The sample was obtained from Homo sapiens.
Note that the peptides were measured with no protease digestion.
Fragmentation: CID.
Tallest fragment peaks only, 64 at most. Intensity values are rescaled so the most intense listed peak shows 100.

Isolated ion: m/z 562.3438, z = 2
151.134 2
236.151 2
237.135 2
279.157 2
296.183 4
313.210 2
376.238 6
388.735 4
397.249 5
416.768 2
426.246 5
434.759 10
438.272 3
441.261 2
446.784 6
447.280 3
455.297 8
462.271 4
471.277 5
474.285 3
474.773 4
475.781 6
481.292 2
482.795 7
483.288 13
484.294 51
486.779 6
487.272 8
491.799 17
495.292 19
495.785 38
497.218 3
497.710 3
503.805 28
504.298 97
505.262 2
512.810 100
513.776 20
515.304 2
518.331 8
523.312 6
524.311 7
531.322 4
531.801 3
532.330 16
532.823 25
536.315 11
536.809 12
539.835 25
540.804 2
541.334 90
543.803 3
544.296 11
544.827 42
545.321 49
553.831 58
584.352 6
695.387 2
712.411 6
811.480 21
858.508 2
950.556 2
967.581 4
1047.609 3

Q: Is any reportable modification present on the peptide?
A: No.

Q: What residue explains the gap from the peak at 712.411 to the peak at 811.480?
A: Gap of 99.069 observed, consistent with residue mass 99.068 for valine (V).

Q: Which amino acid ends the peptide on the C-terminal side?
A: It is valine (V).

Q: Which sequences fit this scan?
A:
#1 RRVQPRVNV: 99%

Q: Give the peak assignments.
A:
584.352: y5
712.411: y6
811.480: y7
967.581: y8
484.294: y8^2+
313.210: b2
397.249: b6^2+
446.784: b7^2+
503.805: b8^2+
695.387: y6-NH3
950.556: y8-NH3
475.781: y8-NH3^2+
296.183: b2-NH3
523.312: b4-NH3
388.735: b6-NH3^2+
438.272: b7-NH3^2+
495.292: b8-NH3^2+
553.831: p-NH3^2+
481.292: internal RVQP

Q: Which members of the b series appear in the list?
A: b2, b6, b7 and b8.

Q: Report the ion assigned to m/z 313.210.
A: Ion: b2. m/z: 313.210. Corresponds to the first 2 residues (RR), charge 1+.

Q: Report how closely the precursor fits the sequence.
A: Theoretical m/z = 562.3440, thus error = -0.3 ppm.